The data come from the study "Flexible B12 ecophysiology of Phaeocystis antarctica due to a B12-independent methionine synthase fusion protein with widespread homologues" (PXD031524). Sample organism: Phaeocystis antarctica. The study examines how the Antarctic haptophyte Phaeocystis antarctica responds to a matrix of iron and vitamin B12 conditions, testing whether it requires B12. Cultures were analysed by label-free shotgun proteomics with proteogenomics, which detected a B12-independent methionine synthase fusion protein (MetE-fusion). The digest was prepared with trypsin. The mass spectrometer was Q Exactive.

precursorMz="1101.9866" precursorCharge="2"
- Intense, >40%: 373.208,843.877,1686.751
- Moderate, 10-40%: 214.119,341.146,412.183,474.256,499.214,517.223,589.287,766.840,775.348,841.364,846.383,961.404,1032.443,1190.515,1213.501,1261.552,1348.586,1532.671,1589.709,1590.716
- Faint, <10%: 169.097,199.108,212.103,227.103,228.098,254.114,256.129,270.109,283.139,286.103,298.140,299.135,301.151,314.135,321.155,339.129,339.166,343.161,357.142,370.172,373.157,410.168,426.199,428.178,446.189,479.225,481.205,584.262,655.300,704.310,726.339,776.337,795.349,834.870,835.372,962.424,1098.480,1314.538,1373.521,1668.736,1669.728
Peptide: AAASSEPGPSSASAADAADDTPEK [99%]
Modified residues: none; Elemental formula: C88H139N25O41; Calculated mass: 2201.9560 Da; Mass error: +1.2 ppm; Matched intensity: 73%
Annotated peaks: 373.208 is y3, 474.256 is y4, 589.287 is y5, 704.310 is y6, 775.348 is y7, 846.383 is y8, 961.404 is y9, 1032.443 is y10, 1190.515 is y12, 1261.552 is y13, 1348.586 is y14, 1532.671 is y16, 766.840 is y16^2, 795.349 is y17^2, 1686.751 is y18, 843.877 is y18^2, 214.119 is b3, 301.151 is b4, 517.223 is b6, 1668.736 is y18-18, 1669.728 is y18-17, 834.870 is y18-18^2, 283.139 is b4-18, 370.172 is b5-18, 499.214 is b6-18, 199.108 is internal TP, 227.103 is internal EP, 314.135 is internal SEP, 339.166 is internal PGPS, 343.161 is internal PSSA, 426.199 is internal PGPSS, 835.372 is y18-18^2 iso1